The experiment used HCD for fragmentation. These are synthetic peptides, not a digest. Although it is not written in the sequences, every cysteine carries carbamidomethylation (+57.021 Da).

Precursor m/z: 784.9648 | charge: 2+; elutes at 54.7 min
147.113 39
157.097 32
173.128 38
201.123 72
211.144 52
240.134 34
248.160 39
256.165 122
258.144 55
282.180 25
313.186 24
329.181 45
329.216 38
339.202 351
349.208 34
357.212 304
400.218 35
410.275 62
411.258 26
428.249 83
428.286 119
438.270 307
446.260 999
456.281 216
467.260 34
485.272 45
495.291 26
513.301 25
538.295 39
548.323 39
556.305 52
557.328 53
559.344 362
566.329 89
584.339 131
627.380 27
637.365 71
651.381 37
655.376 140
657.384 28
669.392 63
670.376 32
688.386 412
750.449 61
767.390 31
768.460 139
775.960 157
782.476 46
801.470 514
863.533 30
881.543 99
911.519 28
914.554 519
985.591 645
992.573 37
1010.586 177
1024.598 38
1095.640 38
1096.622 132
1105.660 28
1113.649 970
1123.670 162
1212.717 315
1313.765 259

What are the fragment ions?
- 446.260: y4
- 1113.649: y10
- 985.591: y9
- 914.554: y8
- 801.470: y7
- 688.386: y6
- 559.344: y5
- 339.202: b4-H2O
- 1212.717: y11
- 438.270: b5-H2O
- 357.212: b4
- 1313.765: y12
- 456.281: b5
- 1010.586: b10
- 1123.670: b11
- 775.960: precursor-H2O^2
- 655.376: b7
- 768.460: b8
- 1096.622: y10-NH3
- 584.339: b6
- 256.165: b3
- 428.286: a5
- 881.543: b9
- 566.329: b6-H2O
- 428.249: y4-H2O
- 201.123: internal-VT
- 637.365: b7-H2O
- 750.449: b8-H2O
- 258.144: internal-GVT
- 557.328: y10^2
- 211.144: internal-LP
- 329.181: internal-TVQ
- 147.113: y1
- 548.323: y10-H2O^2
- 248.160: y2
- 329.216: a4
- 1095.640: y10-H2O
- 173.128: internal-VT-CO
- 992.573: b10-H2O
- 400.218: internal-TVQA
- 240.134: internal-GVT-H2O
- 349.208: y3
- 670.376: y6-H2O
- 157.097: b2
- 863.533: b9-H2O
- 1105.660: b11-H2O
- 657.384: y12^2
- 627.380: a7
- 313.186: internal-QAL

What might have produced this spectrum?
VGVTVQALLELPTTK
Confidence: 99%

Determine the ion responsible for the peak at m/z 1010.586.
That peak, m/z 1010.586, is b10: the first 10 residues (VGVTVQALLE), charge 1+.

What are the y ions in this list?
y1, y2, y3, y4, y5, y6, y7, y8, y9, y10, y11 and y12.